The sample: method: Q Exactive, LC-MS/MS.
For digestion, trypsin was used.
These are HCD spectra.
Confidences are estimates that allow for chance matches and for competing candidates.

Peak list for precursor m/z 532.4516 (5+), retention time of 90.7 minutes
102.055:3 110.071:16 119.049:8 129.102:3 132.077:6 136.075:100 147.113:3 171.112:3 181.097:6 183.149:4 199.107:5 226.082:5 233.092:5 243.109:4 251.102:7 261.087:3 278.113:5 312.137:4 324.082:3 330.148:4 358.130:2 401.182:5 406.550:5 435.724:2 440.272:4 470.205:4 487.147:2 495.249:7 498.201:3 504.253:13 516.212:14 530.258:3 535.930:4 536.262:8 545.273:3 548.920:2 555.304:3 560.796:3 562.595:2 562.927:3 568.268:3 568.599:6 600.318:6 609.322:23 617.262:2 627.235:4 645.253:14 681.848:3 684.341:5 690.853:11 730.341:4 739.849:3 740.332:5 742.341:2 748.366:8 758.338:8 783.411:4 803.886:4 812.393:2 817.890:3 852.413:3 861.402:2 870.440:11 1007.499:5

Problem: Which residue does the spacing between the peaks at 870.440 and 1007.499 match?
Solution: Gap of 137.059 observed, consistent with residue mass 137.059 for histidine (H).

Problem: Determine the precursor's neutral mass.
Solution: It is 2657.222 Da, since (m/z − 1.00728) × 5 gives that value.

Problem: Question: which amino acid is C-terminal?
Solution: K, that is, lysine.

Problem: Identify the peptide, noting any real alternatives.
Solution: PTMADELYNQDYPIHSVEDRHK (secure, 99%)

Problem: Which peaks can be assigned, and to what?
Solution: 102.06 (imm E) | 110.07 (imm H) | 129.10 (y1-H2O) | 136.08 (imm Y) | 147.11 (y1) | 171.11 (a2) | 181.10 (b2-H2O) | 199.11 (b2) | 243.11 (internal-NQ) | 278.11 (internal-YN) | 312.14 (b3-H2O) | 330.15 (b3) | 401.18 (b4) | 406.55 (y10^3) | 435.72 (y7^2) | 440.27 (y3) | 495.25 (y8-H2O^2) | 498.20 (b5-H2O) | 504.25 (y8^2) | 516.21 (b5) | 555.30 (y4) | 560.80 (y9^2) | 600.32 (y10-H2O^2) | 609.32 (y10^2) | 617.26 (a6) | 645.25 (b6) | 681.85 (y11-H2O^2) | 684.34 (y5) | 690.85 (y11^2) | 730.34 (a7) | 739.85 (y12-NH3^2) | 740.33 (b7-H2O) | 748.37 (y12^2) | 758.34 (b7) | 783.41 (y6) | 803.89 (y13-NH3^2) | 812.39 (y13^2) | 870.44 (y7) | 1007.50 (y8)

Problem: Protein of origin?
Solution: Glycine amidinotransferase, mitochondrial (GATM, P50440), residues 216 to 237.

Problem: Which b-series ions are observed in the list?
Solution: b2, b3, b4, b5, b6 and b7.

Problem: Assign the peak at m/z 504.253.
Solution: m/z: 504.253 | Ion: y8^2 | Description: the last 8 residues (HSVEDRHK), charge 2+